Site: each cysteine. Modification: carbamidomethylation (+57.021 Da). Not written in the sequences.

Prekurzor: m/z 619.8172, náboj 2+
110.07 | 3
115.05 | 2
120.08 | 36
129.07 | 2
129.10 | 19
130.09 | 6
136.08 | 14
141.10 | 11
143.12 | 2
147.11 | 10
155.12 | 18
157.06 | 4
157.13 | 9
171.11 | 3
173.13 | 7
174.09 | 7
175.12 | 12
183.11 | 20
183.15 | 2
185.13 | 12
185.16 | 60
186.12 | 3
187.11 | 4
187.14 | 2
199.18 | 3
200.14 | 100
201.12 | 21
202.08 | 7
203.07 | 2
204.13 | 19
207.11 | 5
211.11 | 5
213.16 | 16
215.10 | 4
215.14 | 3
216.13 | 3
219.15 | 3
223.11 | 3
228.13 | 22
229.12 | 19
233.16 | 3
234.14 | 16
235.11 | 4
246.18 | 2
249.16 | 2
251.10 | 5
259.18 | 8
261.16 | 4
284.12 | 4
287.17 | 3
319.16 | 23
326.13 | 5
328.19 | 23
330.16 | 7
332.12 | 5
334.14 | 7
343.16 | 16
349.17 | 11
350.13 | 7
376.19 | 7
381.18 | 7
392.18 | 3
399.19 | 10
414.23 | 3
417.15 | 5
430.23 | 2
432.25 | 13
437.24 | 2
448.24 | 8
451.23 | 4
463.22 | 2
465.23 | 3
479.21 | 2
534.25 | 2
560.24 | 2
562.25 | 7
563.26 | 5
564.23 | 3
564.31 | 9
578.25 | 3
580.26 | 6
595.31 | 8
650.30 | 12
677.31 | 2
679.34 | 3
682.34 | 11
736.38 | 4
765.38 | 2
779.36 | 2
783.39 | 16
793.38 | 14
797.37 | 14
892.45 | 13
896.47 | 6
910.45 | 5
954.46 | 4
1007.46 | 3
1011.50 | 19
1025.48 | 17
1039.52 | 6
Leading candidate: NIDITSYIDGK (almost certain)
Formula: C54H87N13O20
Monoisotopic mass: 1237.6190 Da
Share of listed intensity explained: 36%
Interpreted peaks: 200.14 [a2], 319.16 [y3], 228.13 [b2], 204.13 [y2], 1011.50 [y9], 129.10 [y1-H2O], 343.16 [b3], 783.39 [y7], 136.08 [immonium Y], 432.25 [y4], 682.34 [y6], 147.11 [y1], 595.31 [y5], 330.16 [DIT internal], 896.47 [y8], 130.09 [y1-NH3], 211.11 [b2-NH3], 326.13 [b3-NH3], 187.11 [y2-NH3], 465.23 [ITSY internal], 392.18 [YID internal], 186.12 [y2-H2O], 414.23 [y4-H2O], 765.38 [y7-H2O], 479.21 [SYID internal]

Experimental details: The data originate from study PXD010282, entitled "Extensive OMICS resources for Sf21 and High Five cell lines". Species listed for the study: Spodoptera frugiperda and Trichoplusia ni. Sample conditions: strain: Sf21; material: cells; extract: tryptic peptides, high pH reversed-phase prefractionated; method: MaxQuant Andromeda peak list, HCD FTMS. Enzyme: trypsin. These are deconvoluted peaks, so an ion of higher charge, the precursor included, can appear at its 1+ m/z.